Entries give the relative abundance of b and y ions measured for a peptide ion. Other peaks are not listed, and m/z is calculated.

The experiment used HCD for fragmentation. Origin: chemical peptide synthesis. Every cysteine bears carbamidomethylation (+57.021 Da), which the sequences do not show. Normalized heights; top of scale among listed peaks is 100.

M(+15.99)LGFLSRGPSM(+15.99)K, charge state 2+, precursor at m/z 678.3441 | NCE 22
261.127[100] "b2";
318.148[33] "b3";
465.217[67] "b4";
548.284[67] "y10^2";
578.301[33] "b5";
778.388[100] "y7";
891.472[67] "y8";
1038.540[33] "y9";
1095.562[100] "y10"

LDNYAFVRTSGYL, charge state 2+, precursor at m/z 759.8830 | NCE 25
132.102[6] "y1";
229.118[17] "b2";
295.165[14] "y2";
343.161[39] "b3";
439.219[4] "y4";
506.225[12] "b4";
540.266[7] "y5";
577.262[19] "b5";
694.336[7] "b12^2";
696.367[52] "y6";
795.436[40] "y7";
823.398[5] "b7";
942.504[87] "y8";
979.500[8] "b8";
1013.541[100] "y9";
1167.579[11] "b10";
1176.605[18] "y10";
1224.601[22] "b11";
1290.648[14] "y11";
1387.664[8] "b12"

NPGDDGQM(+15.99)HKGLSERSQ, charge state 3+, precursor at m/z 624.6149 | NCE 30
212.103[39] "b2";
269.124[4] "b3";
384.151[9] "b4";
390.210[4] "y3";
452.746[26] "y8^2";
519.252[9] "y4";
521.275[17] "y9^2";
594.793[17] "y10^2";
606.284[48] "y5";
687.333[57] "y12^2";
719.368[13] "y6";
744.847[39] "y13^2";
776.390[74] "y7";
802.360[39] "y14^2";
830.871[100] "y15^2";
879.397[13] "y16^2";
904.485[9] "y8"

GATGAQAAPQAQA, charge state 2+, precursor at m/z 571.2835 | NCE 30
129.066[21] "b2";
218.114[94] "y2";
289.151[60] "y3";
358.172[13] "b5";
417.209[15] "y4";
486.231[11] "b6";
557.268[21] "b7";
628.305[19] "b8";
725.358[98] "b9";
853.416[100] "b10";
924.453[62] "b11"

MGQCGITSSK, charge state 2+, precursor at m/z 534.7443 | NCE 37
147.113[40] "y1";
189.069[31] "b2";
234.145[37] "y2";
317.128[26] "b3";
321.177[60] "y3";
376.684[8] "y7^2";
422.225[100] "y4";
535.309[13] "y5";
592.330[75] "y6";
752.361[99] "y7";
880.419[11] "y8";
937.441[78] "y9"

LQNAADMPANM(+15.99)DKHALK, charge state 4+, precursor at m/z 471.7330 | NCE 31
147.113[16] "y1";
242.150[21] "b2";
260.197[9] "y2";
331.234[8] "y3";
356.193[15] "b3";
380.866[24] "y10^3";
427.230[20] "b4";
468.293[9] "y4";
486.750[13] "y8^2";
522.269[19] "y9^2";
570.795[100] "y10^2";
596.388[7] "y5";
613.294[32] "b6";
636.315[5] "y11^2";
693.829[2] "y12^2";
711.415[4] "y6";
729.347[1] "y13^2";
858.450[2] "y7";
972.493[6] "y8";
1043.530[4] "y9"

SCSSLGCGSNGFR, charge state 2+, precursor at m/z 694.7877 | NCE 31
175.119[6] "y1";
248.070[27] "b2";
335.102[5] "b3";
379.209[4] "y3";
422.134[3] "b4";
580.284[5] "y5";
637.305[24] "y6";
797.336[19] "y7";
854.357[100] "y8";
967.441[25] "y9";
1054.474[26] "y10";
1141.505[54] "y11"

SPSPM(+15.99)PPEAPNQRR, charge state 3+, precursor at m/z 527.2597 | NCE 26
175.119[1] "y1";
185.092[24] "b2";
272.124[13] "b3";
335.691[1] "y5^2";
371.209[28] "y6^2";
484.257[6] "y8^2";
516.212[5] "b5";
532.783[76] "y9^2";
606.301[11] "y10^2";
654.828[100] "y11^2";
698.344[65] "y12^2";
703.330[3] "b13^2";
741.411[1] "y6";
746.870[5] "y13^2";
839.360[6] "b8"

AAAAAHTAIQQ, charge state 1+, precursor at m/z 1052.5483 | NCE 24
356.193[2] "b5";
493.252[26] "b6";
560.304[4] "y5";
594.299[39] "b7";
665.337[44] "b8";
697.363[22] "y6";
768.400[9] "y7";
778.421[100] "b9";
839.437[5] "y8";
906.479[68] "b10";
910.474[6] "y9"

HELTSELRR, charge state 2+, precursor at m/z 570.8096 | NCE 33
175.119[100] "y1";
267.109[100] "b2";
331.220[2] "y2";
380.193[15] "b3";
437.759[56] "y7^2";
444.304[19] "y3";
481.241[6] "b4";
483.754[4] "b8^2";
502.280[27] "y8^2";
568.273[2] "b5";
573.347[4] "y4";
660.379[10] "y5";
697.315[10] "b6";
761.426[19] "y6";
810.399[4] "b7";
874.510[42] "y7";
966.500[40] "b8";
1003.553[17] "y8"

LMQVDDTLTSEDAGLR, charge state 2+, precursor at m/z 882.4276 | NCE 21
175.119[19] "y1";
245.132[22] "b2";
345.224[14] "y3";
373.190[81] "b3";
416.262[18] "y4";
472.259[40] "b4";
531.289[14] "y5";
587.286[22] "b5";
702.313[10] "b6";
747.363[67] "y7";
760.365[94] "y14^2";
803.360[21] "b7";
825.886[16] "y15^2";
848.411[100] "y8";
916.444[25] "b8";
961.495[48] "y9";
1062.543[36] "y10";
1177.570[28] "y11";
1292.596[96] "y12";
1391.665[50] "y13";
1519.724[20] "y14"